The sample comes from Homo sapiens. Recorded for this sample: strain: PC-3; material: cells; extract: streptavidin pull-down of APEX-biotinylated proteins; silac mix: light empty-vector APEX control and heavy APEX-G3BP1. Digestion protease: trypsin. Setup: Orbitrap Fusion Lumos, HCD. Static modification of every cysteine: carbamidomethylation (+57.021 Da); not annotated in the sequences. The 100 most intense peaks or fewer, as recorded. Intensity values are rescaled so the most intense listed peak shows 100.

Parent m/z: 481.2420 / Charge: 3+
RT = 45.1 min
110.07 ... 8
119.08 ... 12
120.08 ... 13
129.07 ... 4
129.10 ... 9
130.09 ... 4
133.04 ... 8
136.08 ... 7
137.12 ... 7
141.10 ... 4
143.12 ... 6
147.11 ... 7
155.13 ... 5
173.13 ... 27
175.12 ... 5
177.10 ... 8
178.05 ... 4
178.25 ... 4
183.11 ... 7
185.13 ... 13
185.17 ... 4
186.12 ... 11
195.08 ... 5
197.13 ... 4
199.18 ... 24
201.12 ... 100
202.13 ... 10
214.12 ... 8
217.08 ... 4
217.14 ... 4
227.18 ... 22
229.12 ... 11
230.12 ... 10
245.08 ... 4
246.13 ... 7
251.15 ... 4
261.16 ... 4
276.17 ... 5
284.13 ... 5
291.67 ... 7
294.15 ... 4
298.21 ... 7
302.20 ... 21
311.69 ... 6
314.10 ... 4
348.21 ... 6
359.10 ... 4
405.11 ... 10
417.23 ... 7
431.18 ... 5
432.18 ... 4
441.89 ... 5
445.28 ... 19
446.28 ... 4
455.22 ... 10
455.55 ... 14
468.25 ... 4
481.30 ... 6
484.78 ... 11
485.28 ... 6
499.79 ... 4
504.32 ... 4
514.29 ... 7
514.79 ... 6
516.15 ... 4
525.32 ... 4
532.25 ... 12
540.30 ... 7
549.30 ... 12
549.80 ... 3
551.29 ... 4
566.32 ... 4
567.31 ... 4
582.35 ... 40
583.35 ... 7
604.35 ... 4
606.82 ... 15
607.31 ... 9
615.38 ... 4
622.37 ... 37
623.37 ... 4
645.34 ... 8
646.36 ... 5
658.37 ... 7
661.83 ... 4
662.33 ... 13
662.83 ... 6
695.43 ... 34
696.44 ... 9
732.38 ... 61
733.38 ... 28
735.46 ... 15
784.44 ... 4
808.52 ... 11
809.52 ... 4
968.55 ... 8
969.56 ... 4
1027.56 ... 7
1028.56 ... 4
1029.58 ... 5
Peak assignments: [(185.13, "y1"), (298.21, "y2"), (445.28, "y3"), (582.35, "y4"), (291.67, "y4^2"), (695.43, "y5"), (348.21, "y5^2"), (808.52, "y6"), (968.55, "y7"), (484.78, "y7^2"), (549.30, "y8^2"), (606.82, "y9^2"), (230.12, "b2"), (540.30, "y8-18^2"), (661.83, "y10-18^2"), (662.33, "y10-17^2"), (405.11, "int DEC"), (110.07, "imm(H)"), (120.08, "imm(F)"), (133.04, "imm(C(cam))"), (446.28, "y3+i"), (485.28, "y7^2+i"), (549.80, "y8^2+i"), (583.35, "y4+i"), (607.31, "y9^2+i"), (662.83, "y10-17^2+i"), (696.44, "y5+i"), (809.52, "y6+i"), (969.56, "y7+i")]
Possible sequences: {"TQDECILHFLR(+10.01)": "99%"}
Monoisotopic mass: 1440.7059 Da
Mass error: -1.2 ppm
Explained intensity: 31%
Backbone bonds with an ion: 9 of 10
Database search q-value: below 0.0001
Stretches of unproven order: T1-Q2